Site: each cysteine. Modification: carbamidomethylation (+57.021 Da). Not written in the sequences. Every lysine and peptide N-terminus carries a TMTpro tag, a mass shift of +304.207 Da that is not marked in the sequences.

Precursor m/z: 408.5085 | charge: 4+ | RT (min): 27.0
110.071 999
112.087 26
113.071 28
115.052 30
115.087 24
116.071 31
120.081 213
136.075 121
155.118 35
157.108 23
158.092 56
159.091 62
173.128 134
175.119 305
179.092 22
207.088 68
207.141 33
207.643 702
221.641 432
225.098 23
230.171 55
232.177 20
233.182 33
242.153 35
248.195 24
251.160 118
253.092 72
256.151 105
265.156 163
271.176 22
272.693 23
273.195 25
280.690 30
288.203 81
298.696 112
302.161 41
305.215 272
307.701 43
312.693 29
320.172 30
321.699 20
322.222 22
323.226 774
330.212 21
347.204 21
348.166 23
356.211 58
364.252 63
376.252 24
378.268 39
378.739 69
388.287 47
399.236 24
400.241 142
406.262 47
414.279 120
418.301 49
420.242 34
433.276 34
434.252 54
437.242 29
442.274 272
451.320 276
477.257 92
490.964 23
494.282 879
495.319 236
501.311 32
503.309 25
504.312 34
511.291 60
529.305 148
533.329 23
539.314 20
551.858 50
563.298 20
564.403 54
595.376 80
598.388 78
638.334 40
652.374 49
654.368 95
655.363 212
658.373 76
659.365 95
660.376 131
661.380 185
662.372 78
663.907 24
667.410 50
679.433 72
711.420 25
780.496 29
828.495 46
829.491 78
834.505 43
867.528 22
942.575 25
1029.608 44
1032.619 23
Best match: HSLPATGVLK, strong, 90%
PTMs: only the fixed ones | Formula: C62[13C]14H129N15[15N]4O19 | Precursor error: -0.9 ppm | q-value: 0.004 | From protein: FYVE, RhoGEF and PH domain-containing protein 6 (FGD6, Q6ZV73) | Neutral mass: 1630.005 Da | Residues whose order the peaks leave open: P4-V8
Peak annotations:
110.071,H immonium
221.641,b1^2
451.320,y1
305.215,whole tag
442.274,b1
495.319,y7^2
265.156,b2^2
529.305,b2
414.279,a1
256.151,b2-18^2
595.376,y9^2
511.291,b2-18
564.403,y2
551.858,y8^2
501.311,a2
312.693,b3-18^2
321.699,b3^2

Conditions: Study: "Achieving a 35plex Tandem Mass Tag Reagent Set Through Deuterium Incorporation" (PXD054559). The sample material stems from Homo sapiens. Conditions of this sample: material: cells. The digestion used trypsin. For these spectra the fragmentation method was HCD.